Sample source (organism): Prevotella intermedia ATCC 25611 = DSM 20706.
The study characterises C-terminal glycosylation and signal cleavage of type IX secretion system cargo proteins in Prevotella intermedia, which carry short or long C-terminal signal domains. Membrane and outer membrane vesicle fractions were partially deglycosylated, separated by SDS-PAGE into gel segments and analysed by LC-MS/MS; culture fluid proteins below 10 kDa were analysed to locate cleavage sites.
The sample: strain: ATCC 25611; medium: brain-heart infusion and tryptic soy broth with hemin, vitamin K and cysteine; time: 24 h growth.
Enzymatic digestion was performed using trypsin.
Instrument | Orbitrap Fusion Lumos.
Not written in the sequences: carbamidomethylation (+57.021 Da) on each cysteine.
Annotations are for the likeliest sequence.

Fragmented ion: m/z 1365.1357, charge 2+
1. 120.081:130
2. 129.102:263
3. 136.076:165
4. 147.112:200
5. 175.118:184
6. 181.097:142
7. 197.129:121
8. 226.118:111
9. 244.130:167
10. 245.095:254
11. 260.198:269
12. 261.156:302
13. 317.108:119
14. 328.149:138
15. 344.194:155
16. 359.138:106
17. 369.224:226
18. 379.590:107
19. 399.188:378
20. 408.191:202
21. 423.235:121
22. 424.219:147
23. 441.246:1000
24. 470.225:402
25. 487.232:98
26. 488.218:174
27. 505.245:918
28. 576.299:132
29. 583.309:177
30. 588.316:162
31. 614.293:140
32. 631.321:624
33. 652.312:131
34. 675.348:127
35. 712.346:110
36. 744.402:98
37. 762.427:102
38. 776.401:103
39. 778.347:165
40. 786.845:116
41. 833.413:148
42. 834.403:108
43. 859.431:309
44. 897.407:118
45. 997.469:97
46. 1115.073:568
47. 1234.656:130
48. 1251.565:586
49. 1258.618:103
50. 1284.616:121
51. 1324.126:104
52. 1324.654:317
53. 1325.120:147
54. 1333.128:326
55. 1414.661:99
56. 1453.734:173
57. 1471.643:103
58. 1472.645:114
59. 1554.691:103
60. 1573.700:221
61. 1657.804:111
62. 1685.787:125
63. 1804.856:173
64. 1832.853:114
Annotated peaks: y1 +K = 147.112, y2 +N = 261.156, y3 +M(ox) = 408.191, y4 +P = 505.245, y5 +F = 652.312, y8 +GTS = 897.407, y11 +TLF = 1258.618, b5 = 631.321, b6 +L = 744.402, b7 +D = 859.431, b10 +NYD = 1251.565, b12 +YG = 1471.643, b13(2+) +T = 786.845, b14 +L = 1685.787, b15 +F = 1832.853, y1-H2O = 129.102, y2-NH3 = 244.130, y3-CH4SO = 344.194, y4-CH4SO = 441.246, y4-H2O = 487.232, y4-NH3 = 488.218, y5-CH4SO = 588.316, y6-CH4SO = 675.348, y8-CH4SO = 833.413, b5-NH3 = 614.293, b13-H2O = 1554.691, b13-NH3(2+) = 778.347, a15 = 1804.856, precursor-CH4SO(2+) = 1333.128, int(PM(ox)N) = 359.138, immonium F = 120.081, immonium Y = 136.076, b12 13C = 1472.645
Best candidate: (ac)-RGFLDLDNYDYGTLFGTSFPM(ox)NK
Est. probability: 65%
Next best: something unlisted, probability 35%
Measured neutral mass: 2728.257 Da